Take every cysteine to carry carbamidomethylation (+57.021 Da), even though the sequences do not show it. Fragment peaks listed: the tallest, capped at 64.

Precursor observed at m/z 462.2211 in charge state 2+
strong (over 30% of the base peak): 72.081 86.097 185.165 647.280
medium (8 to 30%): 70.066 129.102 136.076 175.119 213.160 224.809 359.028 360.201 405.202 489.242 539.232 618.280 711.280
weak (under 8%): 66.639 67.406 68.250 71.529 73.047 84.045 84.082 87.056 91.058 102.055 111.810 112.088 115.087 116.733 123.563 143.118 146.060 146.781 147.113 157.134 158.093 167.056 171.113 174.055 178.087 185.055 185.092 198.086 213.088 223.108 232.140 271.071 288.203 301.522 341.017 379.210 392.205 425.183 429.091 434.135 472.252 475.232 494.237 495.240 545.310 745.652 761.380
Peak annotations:
| m/z | ion |
|---|---|
| 72.081 | immonium V |
| 84.082 | immonium K-NH3 |
| 86.097 | immonium L/I |
| 87.056 | immonium N |
| 129.102 | y(1)-H2O |
| 143.118 | internal-IG-CO |
| 147.113 | y(1) |
| 171.113 | internal-IG |
| 185.165 | a(2) |
| 213.160 | b(2) |
| 475.232 | y(4)-CH4SO |
| 539.232 | y(4) |
| 647.280 | y(6)-CH4SO |
| 711.280 | y(6) |
Matches:
1. VIGDNMM[+15.9949]K (low)
2. VIGDNM[+15.9949]MK (low)
Localization is not certain.
Protein match: Dihydrolipoamide acetyltransferase component of pyruvate dehydrogenase complex (sucB, A0ABY6I6W8)
Residues: 381-388
Organism: Streptomyces peucetius
Observed mass: 922.428 Da

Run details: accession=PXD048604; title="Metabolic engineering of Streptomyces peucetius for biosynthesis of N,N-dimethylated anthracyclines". The sample derives from Streptomyces peucetius subsp. caesius. The protein sample was treated with trypsin for digestion. MS2 spectra: HCD, acquired on Q Exactive HF.